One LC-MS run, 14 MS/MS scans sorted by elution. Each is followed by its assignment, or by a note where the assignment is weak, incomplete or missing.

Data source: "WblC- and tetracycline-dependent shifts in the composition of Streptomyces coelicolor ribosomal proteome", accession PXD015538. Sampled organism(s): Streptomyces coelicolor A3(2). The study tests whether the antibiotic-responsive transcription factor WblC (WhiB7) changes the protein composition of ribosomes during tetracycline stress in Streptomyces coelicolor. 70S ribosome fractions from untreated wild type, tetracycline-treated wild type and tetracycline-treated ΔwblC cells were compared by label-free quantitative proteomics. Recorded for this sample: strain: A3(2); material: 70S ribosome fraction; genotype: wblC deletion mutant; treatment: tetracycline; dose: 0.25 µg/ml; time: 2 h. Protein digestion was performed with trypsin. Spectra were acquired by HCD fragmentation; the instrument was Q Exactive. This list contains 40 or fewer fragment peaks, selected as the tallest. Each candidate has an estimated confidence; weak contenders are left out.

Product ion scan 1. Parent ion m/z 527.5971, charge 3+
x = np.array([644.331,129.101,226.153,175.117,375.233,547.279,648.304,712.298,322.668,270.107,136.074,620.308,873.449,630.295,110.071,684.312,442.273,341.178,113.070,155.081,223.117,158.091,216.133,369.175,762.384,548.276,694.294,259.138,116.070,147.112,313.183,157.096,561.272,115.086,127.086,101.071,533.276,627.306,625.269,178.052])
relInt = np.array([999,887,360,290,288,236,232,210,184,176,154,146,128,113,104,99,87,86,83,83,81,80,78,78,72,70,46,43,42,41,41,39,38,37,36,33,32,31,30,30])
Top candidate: [+57.0215]-M[+15.9949]RTYSPKPGDVTR - fair
Annotation: y6 = 644.331, int PK = 226.153, y1 = 175.117, y3 = 375.233, y5 = 547.279, b5-CH4SO = 648.304, b5 = 712.298, y6²⁺ = 322.668, int PGD = 270.107, Imm-Y = 136.074, b7-CH4SO = 873.449, a5 = 684.312, int PG = 155.081, y1-NH3 = 158.091, int PGDV = 369.175, b5-H2O = 694.294, y2-NH3 = 259.138, int SPK = 313.183, b4-CH4SO = 561.272, int PG-CO = 127.086, y6-NH3 = 627.306, b4 = 625.269

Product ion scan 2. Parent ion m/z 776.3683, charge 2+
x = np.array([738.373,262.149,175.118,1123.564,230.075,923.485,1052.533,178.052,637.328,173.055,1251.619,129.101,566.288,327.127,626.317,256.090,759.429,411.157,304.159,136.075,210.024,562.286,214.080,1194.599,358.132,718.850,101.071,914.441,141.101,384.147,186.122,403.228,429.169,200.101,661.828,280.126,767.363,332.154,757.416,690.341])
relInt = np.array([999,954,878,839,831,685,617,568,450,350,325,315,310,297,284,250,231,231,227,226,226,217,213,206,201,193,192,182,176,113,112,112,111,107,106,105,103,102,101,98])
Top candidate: DGGAGAAEK[+57.0215]TAYVER - good
Molecular formula: C64H102N20O25 | Theoretical neutral mass: 1550.7325 Da | Explained intensity: 68%
Annotation: y6 = 738.373, y1 = 175.118, y9 = 1123.564, b3 = 230.075, y7 = 923.485, y8 = 1052.533, y5 = 637.328, b2 = 173.055, y11 = 1251.619, y4 = 566.288, y11²⁺ = 626.317, b6-H2O = 411.157, y2 = 304.159, Imm-Y = 136.075, y9²⁺ = 562.286, y10 = 1194.599, b5 = 358.132, y14²⁺ = 718.850, y3 = 403.228, b6 = 429.169, int AGA = 200.101, y12²⁺ = 661.828, p-H2O²⁺ = 767.363, y13²⁺ = 690.341

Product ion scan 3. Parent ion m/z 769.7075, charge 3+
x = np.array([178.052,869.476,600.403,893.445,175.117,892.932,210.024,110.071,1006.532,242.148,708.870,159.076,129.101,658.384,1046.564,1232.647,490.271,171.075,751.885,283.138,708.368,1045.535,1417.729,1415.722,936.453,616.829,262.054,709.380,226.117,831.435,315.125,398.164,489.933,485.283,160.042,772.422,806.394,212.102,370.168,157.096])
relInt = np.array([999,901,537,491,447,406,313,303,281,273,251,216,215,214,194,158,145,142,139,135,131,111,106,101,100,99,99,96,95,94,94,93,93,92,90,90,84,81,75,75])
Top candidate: TGSSTSPGQSPSPQHPNPTSVVR isolated at M+2 - good
Molecular formula: C95H153N31O36 | Theoretical neutral mass: 2304.1095 Da | Explained intensity: 40%
Annotation: y8 = 869.476, y1 = 175.117, Imm-H = 110.071, y9 = 1006.532, y13²⁺ iso1 = 708.870, b2 = 159.076, y6 = 658.384, y14²⁺ = 751.885, int PGQ = 283.138, y13²⁺ = 708.368, y13 = 1415.722, y18²⁺ = 936.453, b4-H2O = 315.125, y7 = 772.422, int SPGQ = 370.168

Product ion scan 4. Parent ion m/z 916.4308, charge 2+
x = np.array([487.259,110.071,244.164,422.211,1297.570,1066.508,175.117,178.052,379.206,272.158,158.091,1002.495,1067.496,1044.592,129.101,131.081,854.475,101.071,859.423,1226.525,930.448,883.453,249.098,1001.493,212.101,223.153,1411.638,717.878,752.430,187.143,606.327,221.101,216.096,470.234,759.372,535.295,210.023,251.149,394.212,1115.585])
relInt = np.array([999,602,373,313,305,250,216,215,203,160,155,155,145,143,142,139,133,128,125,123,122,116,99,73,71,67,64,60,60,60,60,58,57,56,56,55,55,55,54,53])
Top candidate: [+43.0058]-LQHIAC[+57.0215]PAC[+57.0215]GTYNKR - speculative
Annotation: Imm-H = 110.071, b3 = 422.211, y11 = 1297.570, y9 = 1066.508, y1 = 175.117, int QHI = 379.206, y1-NH3 = 158.091, a1 = 129.101, Imm-Q = 101.071, y10 = 1226.525, b5 = 606.327, b4 = 535.295, a3 = 394.212

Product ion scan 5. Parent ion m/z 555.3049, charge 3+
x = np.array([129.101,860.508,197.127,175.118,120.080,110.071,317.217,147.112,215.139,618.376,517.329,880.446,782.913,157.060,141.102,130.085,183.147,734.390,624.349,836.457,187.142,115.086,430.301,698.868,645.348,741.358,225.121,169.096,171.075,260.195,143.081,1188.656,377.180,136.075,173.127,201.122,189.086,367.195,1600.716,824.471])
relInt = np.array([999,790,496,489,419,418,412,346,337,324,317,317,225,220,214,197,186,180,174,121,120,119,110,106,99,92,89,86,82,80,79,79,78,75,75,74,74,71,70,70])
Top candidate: VPAFRPGDTVNVHVR - good
Molecular formula: C74H118N24O20 | Theoretical neutral mass: 1662.8954 Da | Explained intensity: 29% | Peptide ends: one end was not made by the enzyme
Annotation: b2 = 197.127, y1 = 175.118, Imm-F = 120.080, Imm-H = 110.071, y14²⁺ = 782.913, y13²⁺ = 734.390, y5 = 624.349, y12²⁺ = 698.868, y7 = 824.471

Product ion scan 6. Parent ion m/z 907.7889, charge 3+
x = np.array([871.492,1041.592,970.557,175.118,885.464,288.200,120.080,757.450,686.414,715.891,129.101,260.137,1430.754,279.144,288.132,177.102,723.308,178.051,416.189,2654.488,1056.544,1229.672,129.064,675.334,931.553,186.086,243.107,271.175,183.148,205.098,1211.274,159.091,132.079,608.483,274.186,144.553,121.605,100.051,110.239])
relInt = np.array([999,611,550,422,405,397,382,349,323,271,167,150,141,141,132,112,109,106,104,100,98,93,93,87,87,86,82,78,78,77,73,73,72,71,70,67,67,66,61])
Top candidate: TWTYTLKDNLKDANGNPINSADIR isolated at M+1 - good
Molecular formula: C118H186N34O40 | Theoretical neutral mass: 2719.3566 Da | Explained intensity: 26%
Annotation: y1 = 175.118, y8 = 885.464, y2 = 288.200, a2 = 260.137, b2 = 288.132, y10 = 1056.544, y6 = 675.334, int ANG = 243.107, y2-NH3 = 271.175, Imm-W = 159.091

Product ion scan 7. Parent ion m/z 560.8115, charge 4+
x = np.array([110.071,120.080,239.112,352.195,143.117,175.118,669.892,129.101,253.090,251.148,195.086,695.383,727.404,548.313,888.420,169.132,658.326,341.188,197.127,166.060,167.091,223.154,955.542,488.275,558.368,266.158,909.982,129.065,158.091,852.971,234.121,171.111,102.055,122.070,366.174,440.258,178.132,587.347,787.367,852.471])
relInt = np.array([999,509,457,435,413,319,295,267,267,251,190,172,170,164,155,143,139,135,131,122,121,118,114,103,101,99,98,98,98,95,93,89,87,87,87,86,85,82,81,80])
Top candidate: AVLHDHLDGGLRPATVVELAR isolated at M+1 - good
Molecular formula: C98H163N31O29 | Theoretical neutral mass: 2238.2233 Da | Explained intensity: 41%
Annotation: Imm-H = 110.071, a2 = 143.117, y1 = 175.118, y13²⁺ = 669.892, y14²⁺ = 727.404, y9 = 955.542, y4 = 488.275, y17²⁺ = 909.982, y1-NH3 = 158.091, y16²⁺ iso1 = 852.971, b2 = 171.111, Imm-E = 102.055, int LHD = 366.174, y5 = 587.347, y16²⁺ = 852.471

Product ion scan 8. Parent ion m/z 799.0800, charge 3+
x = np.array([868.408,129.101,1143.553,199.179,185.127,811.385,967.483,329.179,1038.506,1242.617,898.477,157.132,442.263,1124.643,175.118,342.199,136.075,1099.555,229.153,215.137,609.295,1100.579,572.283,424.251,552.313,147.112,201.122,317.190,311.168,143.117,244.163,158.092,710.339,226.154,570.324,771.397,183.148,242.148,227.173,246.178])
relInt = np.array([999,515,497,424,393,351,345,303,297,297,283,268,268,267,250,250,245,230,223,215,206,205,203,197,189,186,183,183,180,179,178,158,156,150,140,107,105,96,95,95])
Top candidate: LAEEATRLGSDVLAVGTTYEAAR isolated at M+2 - firm
Molecular formula: C102H169N29O37 | Theoretical neutral mass: 2392.2234 Da | Explained intensity: 52%
Annotation: y8 = 868.408, b11 = 1143.553, b2 = 185.127, y7 = 811.385, y9 = 967.483, int AVGT = 329.179, y10 = 1038.506, b12 = 1242.617, a2 = 157.132, y1 = 175.118, Imm-Y = 136.075, y5 = 609.295, b11²⁺ = 572.283, y3 = 317.190, y1-NH3 = 158.092, y6 = 710.339, b7 = 771.397

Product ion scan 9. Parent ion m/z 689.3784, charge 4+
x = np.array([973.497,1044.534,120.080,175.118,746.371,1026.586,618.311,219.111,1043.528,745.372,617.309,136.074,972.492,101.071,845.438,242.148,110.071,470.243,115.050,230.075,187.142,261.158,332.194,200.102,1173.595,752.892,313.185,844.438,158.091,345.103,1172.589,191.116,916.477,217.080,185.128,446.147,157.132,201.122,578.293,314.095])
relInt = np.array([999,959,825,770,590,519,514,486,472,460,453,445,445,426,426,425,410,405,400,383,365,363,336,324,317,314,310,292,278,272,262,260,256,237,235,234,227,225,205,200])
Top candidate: no reliable match

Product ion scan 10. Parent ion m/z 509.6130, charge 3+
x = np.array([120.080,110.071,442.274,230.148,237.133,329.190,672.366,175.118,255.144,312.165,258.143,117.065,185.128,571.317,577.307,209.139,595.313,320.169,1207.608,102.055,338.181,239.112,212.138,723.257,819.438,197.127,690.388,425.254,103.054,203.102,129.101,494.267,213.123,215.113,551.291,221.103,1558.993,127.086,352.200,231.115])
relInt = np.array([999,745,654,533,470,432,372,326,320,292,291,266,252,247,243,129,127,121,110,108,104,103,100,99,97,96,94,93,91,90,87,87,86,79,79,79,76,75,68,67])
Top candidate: [+57.0215]-SIVHTLFTEIGPR - fair
Annotation: Imm-F = 120.080, Imm-H = 110.071, y4 = 442.274, a2 = 230.148, int VH = 237.133, y3 = 329.190, y6 = 672.366, y1 = 175.118, y2-NH3 = 255.144, y3-NH3 = 312.165, b2 = 258.143, a1 = 117.065, y5 = 571.317, b5-H2O = 577.307, int VH-CO = 209.139, b5 = 595.313, int VHT-H2O = 320.169, Imm-E = 102.055, int VHT = 338.181, int HT = 239.112, y7 = 819.438, b6-H2O = 690.388, y4-NH3 = 425.254, b4 = 494.267, int HT-H2O = 221.103

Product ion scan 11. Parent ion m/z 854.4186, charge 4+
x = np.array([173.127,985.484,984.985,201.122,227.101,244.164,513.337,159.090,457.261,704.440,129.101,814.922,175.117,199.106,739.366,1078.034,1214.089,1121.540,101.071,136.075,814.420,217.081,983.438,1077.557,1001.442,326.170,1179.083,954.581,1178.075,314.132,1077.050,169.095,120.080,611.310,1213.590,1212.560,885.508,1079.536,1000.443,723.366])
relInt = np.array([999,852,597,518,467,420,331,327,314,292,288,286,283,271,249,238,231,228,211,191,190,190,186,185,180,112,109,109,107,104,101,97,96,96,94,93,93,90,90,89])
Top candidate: TVTDAPESSVALSWPEDAHTDRVEDFIGIVR isolated at M+2 - good
Molecular formula: C149H230N40O52 | Theoretical neutral mass: 3411.6583 Da | Explained intensity: 54%
Annotation: a2 = 173.127, y17²⁺ iso1 = 985.484, y17²⁺ = 984.985, b2 = 201.122, Imm-W = 159.090, y6 = 704.440, y14²⁺ iso1 = 814.922, y1 = 175.117, y18²⁺ = 1078.034, y21²⁺ iso1 = 1214.089, y19²⁺ = 1121.540, y14²⁺ = 814.420, y20²⁺ = 1178.075, int PES = 314.132, Imm-F = 120.080, y21²⁺ = 1213.590

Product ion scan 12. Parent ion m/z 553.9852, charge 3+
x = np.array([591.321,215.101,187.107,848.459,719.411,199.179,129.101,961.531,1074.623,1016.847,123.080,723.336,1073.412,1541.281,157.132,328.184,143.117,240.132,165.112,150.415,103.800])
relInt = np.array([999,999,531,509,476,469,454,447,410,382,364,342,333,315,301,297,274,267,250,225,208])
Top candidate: SGLDVLLLEKTAFPR isolated at M+1 - good
Molecular formula: C76H127N19O22 | Theoretical neutral mass: 1657.9403 Da | Explained intensity: 38%
Annotation: y5 = 591.321, y7 = 848.459, y6 = 719.411, y8 = 961.531, y9 = 1074.623, int LDV = 328.184, b3-H2O = 240.132

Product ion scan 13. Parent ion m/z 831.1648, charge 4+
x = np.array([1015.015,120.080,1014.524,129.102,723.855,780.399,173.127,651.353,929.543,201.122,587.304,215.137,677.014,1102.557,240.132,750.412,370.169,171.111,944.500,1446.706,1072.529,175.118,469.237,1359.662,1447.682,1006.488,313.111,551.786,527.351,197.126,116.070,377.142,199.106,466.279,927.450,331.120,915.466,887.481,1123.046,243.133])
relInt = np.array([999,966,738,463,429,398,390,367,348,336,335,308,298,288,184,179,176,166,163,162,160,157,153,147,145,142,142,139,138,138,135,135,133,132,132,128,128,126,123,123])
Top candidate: STFNNTIVSITDPTGN[+0.9840]VISWASAGHVGFKGSR - speculative; or STFNN[+0.9840]TIVSITDPTGNVISWASAGHVGFKGSR - speculative; or STFN[+0.9840]NTIVSITDPTGNVISWASAGHVGFKGSR - speculative
Too few site-determining ions to place the modification firmly.
Annotation (first sequence): y20²⁺ = 1015.015, Imm-F = 120.080, y14²⁺ = 723.855, y15²⁺ = 780.399, int SI-CO = 173.127, y6 = 651.353, int SI = 201.122, y12²⁺ = 587.304, int TI = 215.137, y20³⁺ = 677.014, y11 = 1102.557, y7 = 750.412, int PT-CO = 171.111, y9 = 944.500, y14 = 1446.706, y21²⁺ = 1072.529, y1 = 175.118, y13 = 1359.662, y20-NH3²⁺ = 1006.488, y11²⁺ = 551.786, int TI-H2O = 197.126, int PT = 199.106, y8 = 887.481, y22²⁺ = 1123.046

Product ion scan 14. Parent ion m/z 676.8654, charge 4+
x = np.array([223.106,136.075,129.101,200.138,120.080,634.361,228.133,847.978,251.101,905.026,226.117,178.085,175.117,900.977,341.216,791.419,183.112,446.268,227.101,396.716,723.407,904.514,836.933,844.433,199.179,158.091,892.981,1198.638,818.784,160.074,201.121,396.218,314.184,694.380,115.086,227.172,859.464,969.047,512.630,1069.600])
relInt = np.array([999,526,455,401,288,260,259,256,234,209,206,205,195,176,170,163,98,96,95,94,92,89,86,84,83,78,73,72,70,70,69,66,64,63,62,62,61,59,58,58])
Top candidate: SYSDISDKIGGLLRPELPQGFVGVR isolated at M+1 - good
Molecular formula: C121H195N33O37 | Theoretical neutral mass: 2702.4392 Da | Explained intensity: 63%
Annotation: a2 = 223.106, Imm-Y = 136.075, Imm-F = 120.080, y6 = 634.361, int IGG = 228.133, y16²⁺ = 847.978, b2 = 251.101, int PQ = 226.117, y1 = 175.117, int IGGL = 341.216, int IS-H2O = 183.112, int PE = 227.101, y17²⁺ = 904.514, int LL-CO = 199.179, y1-NH3 = 158.091, y11 = 1198.638, int IS = 201.121, int LPQG = 396.218, y3-NH3 = 314.184, int LL = 227.172, y8 = 859.464, y20²⁺ = 1069.600